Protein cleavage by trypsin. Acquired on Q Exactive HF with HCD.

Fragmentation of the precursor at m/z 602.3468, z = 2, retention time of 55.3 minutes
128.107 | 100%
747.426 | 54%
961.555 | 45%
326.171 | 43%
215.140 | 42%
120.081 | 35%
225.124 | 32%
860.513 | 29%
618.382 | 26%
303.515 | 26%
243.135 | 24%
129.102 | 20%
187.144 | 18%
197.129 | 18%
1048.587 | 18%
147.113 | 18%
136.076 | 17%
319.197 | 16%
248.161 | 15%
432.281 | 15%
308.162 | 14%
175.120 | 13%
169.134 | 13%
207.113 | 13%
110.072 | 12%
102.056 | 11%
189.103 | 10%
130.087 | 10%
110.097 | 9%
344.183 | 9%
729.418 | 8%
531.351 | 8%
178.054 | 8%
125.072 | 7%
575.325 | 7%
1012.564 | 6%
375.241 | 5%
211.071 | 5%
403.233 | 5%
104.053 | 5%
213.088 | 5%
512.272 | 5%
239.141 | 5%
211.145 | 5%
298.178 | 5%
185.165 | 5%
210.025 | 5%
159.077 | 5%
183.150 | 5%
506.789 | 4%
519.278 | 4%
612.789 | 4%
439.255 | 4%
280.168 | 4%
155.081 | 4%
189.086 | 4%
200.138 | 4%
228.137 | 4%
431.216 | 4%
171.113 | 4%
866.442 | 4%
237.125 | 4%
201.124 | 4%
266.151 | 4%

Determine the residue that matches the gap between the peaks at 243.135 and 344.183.
They sit 101.048 apart, and that matches threonine (T) (residue mass 101.048).

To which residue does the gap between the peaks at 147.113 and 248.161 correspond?
That is a gap of 101.048, so it matches threonine (T) (residue mass 101.048).

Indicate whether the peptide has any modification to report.
Yes, this peptide has acetylation on the N-terminus.

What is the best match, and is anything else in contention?
  [+42.0106]-LSTIESVIATK: 85%

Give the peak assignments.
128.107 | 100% a1+
747.426 | 54% y7+
961.555 | 45% y9+
326.171 | 43% b3-H2O+
215.140 | 42% a2+
120.081 | 35% unassigned
225.124 | 32% b2-H2O+
860.513 | 29% y8+
618.382 | 26% y6+
303.515 | 26% unassigned
243.135 | 24% b2+
129.102 | 20% y1-H2O+
187.144 | 18% unassigned
197.129 | 18% unassigned
1048.587 | 18% y10+
147.113 | 18% y1+
136.076 | 17% unassigned
319.197 | 16% y3+
248.161 | 15% y2+
432.281 | 15% y4+
308.162 | 14% unassigned
175.120 | 13% unassigned
169.134 | 13% unassigned
207.113 | 13% unassigned
110.072 | 12% unassigned
102.056 | 11% Imm-E
189.103 | 10% unassigned
130.087 | 10% y1-NH3+
110.097 | 9% unassigned
344.183 | 9% b3+
729.418 | 8% y7-H2O+
531.351 | 8% y5+
178.054 | 8% unassigned
125.072 | 7% unassigned
575.325 | 7% unassigned
1012.564 | 6% unassigned
375.241 | 5% unassigned
211.071 | 5% unassigned
403.233 | 5% unassigned
104.053 | 5% unassigned
213.088 | 5% unassigned
512.272 | 5% unassigned
239.141 | 5% unassigned
211.145 | 5% unassigned
298.178 | 5% unassigned
185.165 | 5% unassigned
210.025 | 5% unassigned
159.077 | 5% unassigned
183.150 | 5% unassigned
506.789 | 4% unassigned
519.278 | 4% unassigned
612.789 | 4% unassigned
439.255 | 4% b4-H2O+
280.168 | 4% unassigned
155.081 | 4% unassigned
189.086 | 4% int(ST)
200.138 | 4% unassigned
228.137 | 4% unassigned
431.216 | 4% int(STIE)
171.113 | 4% unassigned
866.442 | 4% unassigned
237.125 | 4% unassigned
201.124 | 4% unassigned
266.151 | 4% unassigned

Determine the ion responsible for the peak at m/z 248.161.
Assignment for m/z 248.161: y2+, i.e. the last 2 residues (TK), charge 1+.

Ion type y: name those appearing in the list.
y1, y2, y3, y4, y5, y6, y7, y8, y9 and y10.

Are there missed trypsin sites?
None were missed.

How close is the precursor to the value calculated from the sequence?
Using the theoretical m/z of 602.3452, one obtains an error of +2.7 ppm.